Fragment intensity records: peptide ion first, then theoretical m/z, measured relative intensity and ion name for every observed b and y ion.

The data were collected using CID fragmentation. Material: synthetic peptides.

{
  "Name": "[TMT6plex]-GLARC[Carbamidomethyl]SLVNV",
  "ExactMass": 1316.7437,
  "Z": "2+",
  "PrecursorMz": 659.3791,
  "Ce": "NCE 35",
  "Mz": [232.1292, 287.1917, 394.2260, 400.2757, 424.2263, 437.7419, 471.3128, 494.2840, 543.8182, 600.8397, 627.4139, 847.4454, 874.4766, 918.4825, 987.5607, 1031.5667, 1086.6292],
  "rel": [2, 2, 2, 3, 3, 6, 4, 10, 16, 100, 5, 1, 1, 3, 5, 1, 9],
  "ann": ["y2", "b1", "b5^2", "b2", "y7^2", "b6^2", "b3", "b7^2", "b8^2", "b9^2", "b4", "y7", "b6", "y8", "b7", "y9", "b8"]
}

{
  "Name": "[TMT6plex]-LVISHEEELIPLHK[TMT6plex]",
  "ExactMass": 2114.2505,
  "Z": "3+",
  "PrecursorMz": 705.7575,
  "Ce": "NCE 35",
  "Mz": [257.1710, 343.2543, 362.2394, 376.2757, 418.7814, 442.3227, 454.7738, 513.3347, 519.2951, 539.8447, 555.4067, 583.8163, 604.3660, 626.4187, 640.3584, 642.4388, 668.8873, 696.9005, 723.4715, 745.4268, 779.4977, 780.9328, 836.5555, 837.4749, 870.4983, 887.0090, 908.5403, 949.6396, 1037.5829, 1166.6255, 1279.7096, 1392.7936],
  "rel": [5, 1, 14, 10, 3, 1, 4, 11, 7, 1, 3, 77, 1, 18, 100, 2, 2, 15, 68, 2, 2, 1, 5, 3, 3, 2, 2, 2, 1, 1, 2, 8],
  "ann": ["y2^2", "b1", "y4^2", "y1", "y5^2", "b2", "b6^2", "y2", "b7^2", "y7^2", "b3", "b8^2", "y8^2", "y3", "b9^2", "b4", "y9^2", "b10^2", "y4", "b11^2", "b5", "y11^2", "y5", "y12^2", "b13^2", "y13^2", "b6", "y6", "b7", "b8", "b9", "b10"]
}

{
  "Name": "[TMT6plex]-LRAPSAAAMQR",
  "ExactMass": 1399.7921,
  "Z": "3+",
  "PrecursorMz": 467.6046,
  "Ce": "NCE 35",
  "Mz": [175.1190, 250.1813, 285.6999, 288.6497, 303.1775, 324.1683, 343.2543, 377.7423, 413.2608, 416.2107, 434.2180, 448.7794, 451.7293, 484.2979, 499.3554, 505.2551, 529.7798, 549.8182, 570.3925, 576.2922, 613.8475, 647.3293, 734.3614, 831.4141, 902.4512, 967.5886, 1098.6292],
  "rel": [7, 9, 5, 1, 2, 1, 3, 4, 3, 2, 6, 13, 100, 12, 3, 9, 2, 23, 10, 10, 13, 6, 2, 4, 1, 2, 2],
  "ann": ["y1", "b2^2", "b3^2", "y5^2", "y2", "y6^2", "b1", "b5^2", "b6^2", "y8^2", "y3", "b7^2", "y9^2", "b8^2", "b2", "y4", "y10^2", "b9^2", "b3", "y5", "b10^2", "y6", "y7", "y8", "y9", "b8", "b9"]
}

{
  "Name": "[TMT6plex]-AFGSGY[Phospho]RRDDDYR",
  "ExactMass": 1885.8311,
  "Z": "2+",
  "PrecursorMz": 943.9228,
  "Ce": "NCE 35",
  "Mz": [301.2073, 338.1823, 420.1858, 448.2757, 453.2092, 505.2972, 568.2361, 592.3292, 602.7949, 648.2618, 649.3507, 660.3084, 683.2631, 717.8218, 720.2886, 775.3353, 839.3642, 856.8670, 892.3804, 1048.4814, 1204.5825, 1238.4950, 1295.5165, 1319.6095, 1434.6365, 1549.6635, 1712.7267],
  "rel": [1, 100, 1, 3, 42, 2, 32, 2, 1, 4, 3, 6, 9, 7, 1, 10, 5, 15, 6, 5, 11, 15, 1, 48, 55, 74, 4],
  "ann": ["b1", "y2", "y6^2", "b2", "y3", "b3", "y4", "b4", "b8^2", "y9^2", "b5", "b9^2", "y5", "b10^2", "y11^2", "b11^2", "y6", "b12^2", "b6", "b7", "b8", "y8", "y9", "b9", "b10", "b11", "b12"]
}

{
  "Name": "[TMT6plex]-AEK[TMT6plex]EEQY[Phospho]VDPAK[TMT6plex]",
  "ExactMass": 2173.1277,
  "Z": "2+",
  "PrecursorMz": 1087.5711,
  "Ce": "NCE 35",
  "Mz": [376.2757, 430.2499, 447.3128, 544.3656, 659.3926, 708.8442, 758.4610, 787.5078, 815.8919, 864.4183, 872.9498, 899.9369, 916.5504, 937.4711, 1001.4906, 1045.5930, 1173.6516, 1258.5918, 1515.7496, 1630.7766, 1798.8665],
  "rel": [21, 2, 1, 100, 2, 3, 5, 6, 6, 2, 4, 5, 12, 5, 5, 11, 5, 2, 6, 86, 3],
  "ann": ["y1", "b2", "y2", "y3", "y4", "b7^2", "y5", "b3", "b9^2", "b10^2", "y10^2", "b11^2", "b4", "y11^2", "y6", "b5", "b6", "y8", "b8", "b9", "b11"]
}

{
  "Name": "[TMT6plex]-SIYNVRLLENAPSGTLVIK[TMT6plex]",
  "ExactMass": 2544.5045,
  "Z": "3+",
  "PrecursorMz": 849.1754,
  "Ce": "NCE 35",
  "Mz": [317.2022, 376.2757, 430.2863, 473.8104, 481.7847, 489.3598, 522.3367, 538.3267, 557.8553, 588.4282, 593.3496, 594.8687, 614.8768, 659.3900, 679.3981, 701.5123, 707.3926, 716.4115, 735.9401, 751.9301, 792.4821, 800.4564, 802.5599, 806.4610, 843.9725, 859.5814, 870.5327, 872.4832, 920.0669, 923.0070, 946.6135, 962.5621, 977.0884, 979.5491, 1029.0833, 1043.6663, 1058.6200, 1075.6461, 1085.6252, 1114.7034, 1188.7302, 1228.7462, 1317.7728, 1357.7888, 1431.8157, 1470.8729, 1502.8528, 1583.9570, 1743.9591, 1845.0068, 1958.0908],
  "rel": [9, 66, 10, 4, 16, 62, 12, 6, 3, 47, 8, 10, 10, 49, 6, 25, 24, 58, 2, 57, 6, 25, 18, 26, 2, 15, 10, 19, 13, 30, 18, 4, 10, 39, 56, 76, 42, 4, 100, 29, 7, 26, 8, 3, 8, 3, 21, 3, 1, 1, 2],
  "ann": ["b1", "y1", "b2", "y7^2", "b6^2", "y2", "y8^2", "b7^2", "y9^2", "y3", "b3", "b8^2", "y10^2", "b9^2", "y11^2", "y4", "b4", "b10^2", "y12^2", "b11^2", "y13^2", "b12^2", "y5", "b5", "b13^2", "y6", "y14^2", "b14^2", "y15^2", "b15^2", "y7", "b6", "y16^2", "b16^2", "b17^2", "y8", "y17^2", "b7", "b18^2", "y9", "b8", "y10", "b9", "y11", "b10", "y12", "b11", "y13", "b14", "b15", "b16"]
}

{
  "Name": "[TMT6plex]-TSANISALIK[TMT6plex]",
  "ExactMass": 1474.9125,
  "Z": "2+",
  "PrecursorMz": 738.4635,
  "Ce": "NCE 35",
  "Mz": [331.2179, 376.2757, 418.2499, 489.3598, 529.8422, 573.3582, 602.4438, 603.3300, 673.4810, 716.4140, 760.5130, 803.4460, 873.5970, 874.4832, 987.6400, 1058.6771, 1100.6512, 1145.7091],
  "rel": [20, 90, 19, 70, 1, 4, 40, 70, 35, 100, 92, 30, 26, 47, 98, 18, 64, 35],
  "ann": ["b1", "y1", "b2", "y2", "y8^2", "y9^2", "y3", "b4", "y4", "b5", "y5", "b6", "y6", "b7", "y7", "y8", "b9", "y9"]
}

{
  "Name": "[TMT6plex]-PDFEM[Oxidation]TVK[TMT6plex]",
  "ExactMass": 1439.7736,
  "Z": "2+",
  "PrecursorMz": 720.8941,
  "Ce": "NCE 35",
  "Mz": [376.2757, 442.2499, 475.3441, 576.3918, 589.3184, 852.4698, 865.3963, 966.4440, 999.5382, 1065.5125, 1114.5652],
  "rel": [27, 100, 12, 8, 15, 6, 3, 5, 40, 10, 2],
  "ann": ["y1", "b2", "y2", "y3", "b3", "y5", "b5", "b6", "y6", "b7", "y7"]
}

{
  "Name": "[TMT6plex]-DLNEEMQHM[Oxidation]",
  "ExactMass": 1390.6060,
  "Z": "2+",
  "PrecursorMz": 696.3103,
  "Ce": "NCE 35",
  "Mz": [303.1122, 345.1971, 431.1707, 458.2812, 562.2112, 572.3242, 613.7873, 701.3668, 820.2964, 830.4093, 934.3394, 961.4498, 1047.4233, 1089.5084, 1226.5673],
  "rel": [18, 6, 1, 2, 7, 5, 91, 7, 1, 35, 2, 27, 4, 100, 4],
  "ann": ["y2", "b1", "y3", "b2", "y4", "b3", "b8^2", "b4", "y6", "b5", "y7", "b6", "y8", "b7", "b8"]
}

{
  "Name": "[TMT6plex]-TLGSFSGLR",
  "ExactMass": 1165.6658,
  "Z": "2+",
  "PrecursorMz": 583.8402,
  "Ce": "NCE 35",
  "Mz": [175.1190, 216.6319, 288.2030, 331.2179, 345.2245, 362.1928, 418.7349, 432.2565, 444.3019, 501.3234, 579.3250, 588.3555, 666.3569, 723.3784, 735.4238, 822.4559, 836.4625, 879.4774, 992.5614],
  "rel": [21, 2, 3, 42, 10, 2, 2, 10, 32, 22, 6, 20, 12, 73, 33, 42, 80, 100, 63],
  "ann": ["y1", "y4^2", "y2", "b1", "y3", "y7^2", "y8^2", "y4", "b2", "b3", "y5", "b4", "y6", "y7", "b5", "b6", "y8", "b7", "b8"]
}

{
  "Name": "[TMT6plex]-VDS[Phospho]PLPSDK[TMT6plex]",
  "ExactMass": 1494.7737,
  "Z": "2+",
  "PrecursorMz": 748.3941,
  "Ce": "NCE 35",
  "Mz": [329.2386, 376.2757, 443.2658, 444.2656, 491.3027, 526.7650, 578.3347, 611.2639, 675.3875, 708.3167, 788.4716, 821.4008, 885.5243, 1052.5227, 1120.5125, 1167.5496],
  "rel": [6, 35, 2, 38, 3, 5, 1, 4, 40, 33, 3, 18, 100, 17, 18, 3],
  "ann": ["b1", "y1", "y6^2", "b2", "y2", "y7^2", "y3", "b3", "y4", "b4", "y5", "b5", "y6", "y7", "b8", "y8"]
}

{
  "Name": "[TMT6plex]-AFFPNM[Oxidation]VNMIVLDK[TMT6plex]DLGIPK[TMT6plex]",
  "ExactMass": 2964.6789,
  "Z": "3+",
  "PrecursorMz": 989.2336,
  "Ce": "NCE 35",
  "Mz": [376.2757, 448.2757, 473.3285, 595.3442, 614.9051, 643.4340, 728.9606, 756.5181, 871.5450, 957.5786, 1105.5913, 1162.1334, 1186.1783, 1190.6440, 1228.8030, 1247.1862, 1259.7125],
  "rel": [10, 20, 100, 30, 70, 10, 10, 40, 10, 30, 40, 10, 30, 20, 10, 80, 10],
  "ann": ["y1", "b2", "y2", "b3", "y7^2", "y4", "y9^2", "y5", "y6", "y13^2", "b15^2", "b16^2", "y17^2", "b17^2", "y7", "b18^2", "y18^2"]
}